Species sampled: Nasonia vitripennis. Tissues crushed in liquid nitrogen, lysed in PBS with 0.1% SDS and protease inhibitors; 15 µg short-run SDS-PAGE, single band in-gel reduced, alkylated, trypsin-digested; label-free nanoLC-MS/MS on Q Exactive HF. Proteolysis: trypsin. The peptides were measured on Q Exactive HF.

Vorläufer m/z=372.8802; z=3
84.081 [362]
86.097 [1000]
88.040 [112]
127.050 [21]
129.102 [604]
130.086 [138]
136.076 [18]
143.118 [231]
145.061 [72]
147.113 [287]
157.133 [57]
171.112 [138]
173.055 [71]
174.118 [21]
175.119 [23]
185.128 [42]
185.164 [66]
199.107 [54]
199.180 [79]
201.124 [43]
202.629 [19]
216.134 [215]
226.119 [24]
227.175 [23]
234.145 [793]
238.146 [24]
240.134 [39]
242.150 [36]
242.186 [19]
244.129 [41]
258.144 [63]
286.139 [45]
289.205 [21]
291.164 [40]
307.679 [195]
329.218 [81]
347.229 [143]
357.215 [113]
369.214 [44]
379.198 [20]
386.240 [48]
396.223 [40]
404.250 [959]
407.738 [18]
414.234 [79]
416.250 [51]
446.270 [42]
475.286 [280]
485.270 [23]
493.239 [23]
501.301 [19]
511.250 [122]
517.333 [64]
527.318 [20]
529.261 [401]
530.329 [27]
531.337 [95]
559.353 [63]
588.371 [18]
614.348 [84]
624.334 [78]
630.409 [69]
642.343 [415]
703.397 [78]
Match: DGLKDLAGLSK 0.99
Mods: none; Elemental formula: C48H85N13O17; Monoisotopic mass: 1115.6186 Da; Matched intensity: 88%; Bonds covered: 10 of 10; Measured neutral mass: 1115.619 Da
Ions assigned: Imm-K-NH3 84.081 | Imm-L/I 86.097 | a1 88.040 | y1-H2O 129.102 | y1-NH3 130.086 | internal GL-CO 143.118 | a2 145.061 | y1 147.113 | internal LA-CO 157.133 | internal GL 171.112 | b2 173.055 | y3++ 174.118 | internal LA 185.128 | b4-NH3++ 199.107 | internal LS 201.124 | y4++ 202.629 | y2-H2O 216.134 | y2 234.145 | y5++ 238.146 | internal LAG 242.150 | internal LK 242.186 | internal KD 244.129 | a3 258.144 | b3 286.139 | y3-H2O 329.218 | y3 347.229 | internal LKD 357.215 | y4-H2O 386.240 | b4-H2O 396.223 | y4 404.250 | y8-NH3++ 407.738 | b4 414.234 | y8++ 416.250 | y5 475.286 | y10++ 501.301 | b5-H2O 511.250 | b5 529.261 | y6 588.371 | a6 614.348 | b6-H2O 624.334 | b6 642.343 | y7 703.397